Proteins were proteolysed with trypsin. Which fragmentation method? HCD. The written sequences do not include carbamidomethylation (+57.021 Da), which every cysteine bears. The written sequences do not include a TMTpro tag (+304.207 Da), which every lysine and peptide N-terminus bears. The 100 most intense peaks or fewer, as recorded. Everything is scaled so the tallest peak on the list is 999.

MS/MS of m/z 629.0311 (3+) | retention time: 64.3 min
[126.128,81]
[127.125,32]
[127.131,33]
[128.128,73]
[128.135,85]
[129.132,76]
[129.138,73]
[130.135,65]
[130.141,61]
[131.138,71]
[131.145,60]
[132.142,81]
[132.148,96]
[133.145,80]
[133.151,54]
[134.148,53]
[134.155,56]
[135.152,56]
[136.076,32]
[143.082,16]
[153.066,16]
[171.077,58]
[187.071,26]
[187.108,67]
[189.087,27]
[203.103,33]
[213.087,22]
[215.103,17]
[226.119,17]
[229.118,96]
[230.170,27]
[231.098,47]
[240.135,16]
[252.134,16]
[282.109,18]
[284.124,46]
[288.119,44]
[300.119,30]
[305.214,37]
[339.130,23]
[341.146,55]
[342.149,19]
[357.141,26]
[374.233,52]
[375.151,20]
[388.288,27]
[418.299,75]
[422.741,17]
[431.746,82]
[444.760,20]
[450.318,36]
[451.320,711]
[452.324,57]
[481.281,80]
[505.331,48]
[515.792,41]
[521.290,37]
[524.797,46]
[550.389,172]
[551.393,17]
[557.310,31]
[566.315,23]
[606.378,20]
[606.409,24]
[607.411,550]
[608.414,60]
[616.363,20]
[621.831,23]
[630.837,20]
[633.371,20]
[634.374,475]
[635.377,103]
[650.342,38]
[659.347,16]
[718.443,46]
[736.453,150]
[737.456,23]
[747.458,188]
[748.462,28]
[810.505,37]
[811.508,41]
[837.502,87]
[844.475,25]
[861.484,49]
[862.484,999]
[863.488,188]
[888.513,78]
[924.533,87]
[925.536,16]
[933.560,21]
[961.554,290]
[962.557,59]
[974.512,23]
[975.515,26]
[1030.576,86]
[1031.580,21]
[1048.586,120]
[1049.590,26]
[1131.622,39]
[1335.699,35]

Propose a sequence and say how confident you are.
LSEIDVSTEGVK
Estimated confidence: secure

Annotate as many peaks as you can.
y1: 451.32
y2: 550.39
y3: 607.41
y4: 736.45
y5: 837.50
y6: 924.53
b1: 418.30
b2: 505.33
b3: 634.37
b4: 747.46
b5: 862.48
b6: 961.55
b7: 1048.59
b10: 1335.70
y4-H2O: 718.44
b3-H2O: 616.36
b5-H2O: 844.48
b7-H2O: 1030.58
b8-H2O: 1131.62
a3: 606.38
a6: 933.56
internal-ST-H2O: 171.08
internal-EG: 187.07
internal-VS: 187.11
internal-ST: 189.09
internal-TE-CO: 203.10
internal-TE-H2O: 213.09
internal-DV: 215.10
internal-ID: 229.12
internal-TE: 231.10
internal-TEG: 288.12
internal-STEG: 375.15
cleaved tag: 305.21
reporter: 126.13
reporter: 127.13
reporter: 127.13
reporter: 128.13
reporter: 128.14
reporter: 129.13
reporter: 129.14
reporter: 130.14
reporter: 130.14
reporter: 131.14
reporter: 131.15
reporter: 132.14
reporter: 132.15
reporter: 133.15
reporter: 133.15
reporter: 134.15
reporter: 134.16
reporter: 135.15
y1 M+1: 452.32
y2 M+1: 551.39
y3 M+1: 608.41
b3 M+1: 635.38
y4 M+1: 737.46
b4 M+1: 748.46
b5 M+1: 863.49
y6 M+1: 925.54
b6 M+1: 962.56
b7-H2O M+1: 1031.58
b7 M+1: 1049.59